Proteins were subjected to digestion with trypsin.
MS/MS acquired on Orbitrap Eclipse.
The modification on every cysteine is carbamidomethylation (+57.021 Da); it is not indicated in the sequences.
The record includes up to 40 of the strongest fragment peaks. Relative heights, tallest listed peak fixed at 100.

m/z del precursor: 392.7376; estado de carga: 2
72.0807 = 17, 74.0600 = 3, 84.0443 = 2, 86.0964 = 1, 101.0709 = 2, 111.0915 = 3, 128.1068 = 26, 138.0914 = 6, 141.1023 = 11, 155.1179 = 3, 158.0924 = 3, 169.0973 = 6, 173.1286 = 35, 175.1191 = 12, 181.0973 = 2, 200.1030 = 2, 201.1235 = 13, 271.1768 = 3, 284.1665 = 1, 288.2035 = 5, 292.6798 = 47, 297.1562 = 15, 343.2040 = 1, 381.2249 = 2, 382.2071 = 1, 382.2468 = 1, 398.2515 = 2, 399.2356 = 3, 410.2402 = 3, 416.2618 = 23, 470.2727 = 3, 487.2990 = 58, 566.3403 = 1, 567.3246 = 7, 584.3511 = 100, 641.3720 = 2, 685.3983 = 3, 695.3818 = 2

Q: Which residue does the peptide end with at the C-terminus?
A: Arginine (R).

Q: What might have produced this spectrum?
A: VTPAQIR (confidence 0.99)

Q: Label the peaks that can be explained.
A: 584.3511 (y(5)+), 487.2990 (y(4)+), 292.6798 (y(5)++), 173.1286 (a(2)+), 416.2618 (y(3)+), 72.0807 (V immonium), 297.1562 (int(PAQ)), 201.1235 (b(2)+), 175.1191 (y(1)+), 141.1023 (int(PA-CO)), 567.3246 (y(5)-NH3+), 169.0973 (int(PA)), 288.2035 (y(2)+), 271.1768 (y(2)-NH3+), 399.2356 (y(3)-NH3+), 74.0600 (T immonium), 158.0924 (y(1)-NH3+), 470.2727 (y(4)-NH3+), 685.3983 (y(6)+), 410.2402 (int(PAQI)), 84.0443 (Q-NH3 immonium), 101.0709 (Q immonium), 200.1030 (int(AQ)), 398.2515 (y(3)-H2O+), 284.1665 (y(5)-NH3++), 343.2040 (y(6)++), 86.0964 (L/I immonium)